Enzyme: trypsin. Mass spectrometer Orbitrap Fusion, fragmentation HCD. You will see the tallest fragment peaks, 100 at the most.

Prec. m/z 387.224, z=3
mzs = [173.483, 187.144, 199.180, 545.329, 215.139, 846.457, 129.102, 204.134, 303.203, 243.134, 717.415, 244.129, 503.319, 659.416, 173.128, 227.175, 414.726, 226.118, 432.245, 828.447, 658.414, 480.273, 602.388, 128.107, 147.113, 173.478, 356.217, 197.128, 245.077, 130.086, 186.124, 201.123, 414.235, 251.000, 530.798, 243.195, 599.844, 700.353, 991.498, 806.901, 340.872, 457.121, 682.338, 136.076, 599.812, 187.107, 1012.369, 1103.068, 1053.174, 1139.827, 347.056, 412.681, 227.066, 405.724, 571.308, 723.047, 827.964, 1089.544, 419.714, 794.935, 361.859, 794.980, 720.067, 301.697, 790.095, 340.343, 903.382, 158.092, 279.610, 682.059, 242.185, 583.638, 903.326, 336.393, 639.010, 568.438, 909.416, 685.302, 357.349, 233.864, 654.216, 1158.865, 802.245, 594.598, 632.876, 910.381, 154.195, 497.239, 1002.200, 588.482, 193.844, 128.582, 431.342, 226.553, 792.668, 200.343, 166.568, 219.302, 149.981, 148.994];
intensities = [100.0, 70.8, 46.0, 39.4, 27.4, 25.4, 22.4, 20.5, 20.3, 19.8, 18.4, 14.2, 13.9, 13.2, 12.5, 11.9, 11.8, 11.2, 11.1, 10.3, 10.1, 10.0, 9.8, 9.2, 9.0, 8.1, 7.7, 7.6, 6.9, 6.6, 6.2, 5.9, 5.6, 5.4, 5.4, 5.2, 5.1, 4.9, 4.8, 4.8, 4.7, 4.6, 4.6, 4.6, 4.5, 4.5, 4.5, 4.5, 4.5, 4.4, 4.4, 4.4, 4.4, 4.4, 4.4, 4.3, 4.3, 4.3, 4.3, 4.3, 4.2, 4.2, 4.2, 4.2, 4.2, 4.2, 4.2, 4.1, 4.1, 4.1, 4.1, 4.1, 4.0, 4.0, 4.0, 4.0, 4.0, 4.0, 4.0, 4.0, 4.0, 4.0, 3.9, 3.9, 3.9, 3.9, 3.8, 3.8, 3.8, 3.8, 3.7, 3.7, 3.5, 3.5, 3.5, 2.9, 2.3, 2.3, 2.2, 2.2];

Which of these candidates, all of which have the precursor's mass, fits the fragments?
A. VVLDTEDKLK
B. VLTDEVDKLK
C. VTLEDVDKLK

(C)
Matched b and y fragment ions: 3 for A, 6 for B and 9 for C.

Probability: 99%
Fragment annotation:
y(1)-H2O+	129.10
y(1)-NH3+	130.09
y(1)+	147.11
a(2)+	173.13
b(2)+	201.12
y(2)-H2O+	242.19
y(5)++	301.70
y(7)-H2O++	414.73
y(8)++	480.27
y(4)+	503.32
y(9)++	530.80
y(5)+	602.39
y(6)+	717.42
y(7)-H2O+	828.45
y(7)+	846.46